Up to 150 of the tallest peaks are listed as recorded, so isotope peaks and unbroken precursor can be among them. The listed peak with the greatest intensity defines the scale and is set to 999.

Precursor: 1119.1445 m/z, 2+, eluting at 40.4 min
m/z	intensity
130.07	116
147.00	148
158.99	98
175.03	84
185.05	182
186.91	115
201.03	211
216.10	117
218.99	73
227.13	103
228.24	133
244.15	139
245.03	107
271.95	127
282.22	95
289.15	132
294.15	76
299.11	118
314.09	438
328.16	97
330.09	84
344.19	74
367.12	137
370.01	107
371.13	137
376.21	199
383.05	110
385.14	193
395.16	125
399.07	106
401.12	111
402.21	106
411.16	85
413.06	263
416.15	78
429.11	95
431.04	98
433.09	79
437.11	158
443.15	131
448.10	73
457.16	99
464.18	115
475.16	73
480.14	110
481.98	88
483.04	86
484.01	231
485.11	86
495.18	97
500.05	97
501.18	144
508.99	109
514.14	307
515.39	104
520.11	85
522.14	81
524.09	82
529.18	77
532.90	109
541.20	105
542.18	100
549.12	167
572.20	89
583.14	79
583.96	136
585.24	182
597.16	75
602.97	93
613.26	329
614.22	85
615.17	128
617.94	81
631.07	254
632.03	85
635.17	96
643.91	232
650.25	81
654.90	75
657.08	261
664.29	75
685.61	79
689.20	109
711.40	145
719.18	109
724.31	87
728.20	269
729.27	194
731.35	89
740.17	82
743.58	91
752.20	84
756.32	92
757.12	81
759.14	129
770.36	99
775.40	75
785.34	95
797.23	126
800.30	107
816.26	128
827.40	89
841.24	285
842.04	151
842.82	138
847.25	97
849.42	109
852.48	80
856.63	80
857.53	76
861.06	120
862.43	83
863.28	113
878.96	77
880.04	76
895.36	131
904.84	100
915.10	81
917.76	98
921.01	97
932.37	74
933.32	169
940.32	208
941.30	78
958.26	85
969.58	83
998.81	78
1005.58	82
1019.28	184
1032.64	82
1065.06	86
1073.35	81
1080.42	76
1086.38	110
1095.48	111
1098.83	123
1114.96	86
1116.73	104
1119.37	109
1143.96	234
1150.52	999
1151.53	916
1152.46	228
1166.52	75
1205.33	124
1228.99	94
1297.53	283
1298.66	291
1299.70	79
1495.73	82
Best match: LAEAEVLDVFPPVTLQLLAAK
Assignment confidence: 99%
Protein: Cell division control protein (cdc6, Q06K04)
Taxon: Drosophila melanogaster
Order taken from the database: L1-A2, L7-D8, P11-L17
Assigned peaks: y1 147.00 | b2 185.05 | y2-NH3 201.03 | y3 289.15 | b3 314.09 | b4-H2O 367.12 | b4 385.14 | y4 402.21 | b5 514.14 | a6 585.24 | b6 613.26 | b6 iso1 614.22 | y7 or y14²⁺ 756.32 | b8 841.24 | b8 iso1 842.04 | y16²⁺ 862.43 | b9 940.32 | b9 iso1 941.30 | y11 1150.52 | y11 iso1 1151.53 | b11-H2O 1166.52

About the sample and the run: Species in the dataset: Drosophila melanogaster and Homo sapiens. Sample conditions: strain: S2. Proteins were proteolysed with trypsin. The instrument used was Orbitrap Fusion. MS2 resolution: low (0.5 m/z tolerance).